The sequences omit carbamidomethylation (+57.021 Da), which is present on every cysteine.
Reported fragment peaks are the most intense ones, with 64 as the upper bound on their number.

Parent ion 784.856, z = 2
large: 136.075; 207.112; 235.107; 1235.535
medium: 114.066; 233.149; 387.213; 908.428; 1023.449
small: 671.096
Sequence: AYVPDDDRTESSTL - 0.90
Modifications: none; Theoretical neutral mass: 1567.7002 Da; Matched intensity: 91%; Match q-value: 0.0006; Taxon: Rattus norvegicus; Order taken from the database: A1-Y2, P4-D5, D7-S12, T13-L14
Fragment annotation: 136.075 Imm-Y, 207.112 a2, 233.149 y2, 235.107 b2, 908.428 y8, 1023.449 y9, 1235.535 y11

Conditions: The sample was sourced from Rattus norvegicus. The sample: method: nanoLC-MS/MS, data-dependent acquisition, label-free. Enzyme used for proteolysis: trypsin.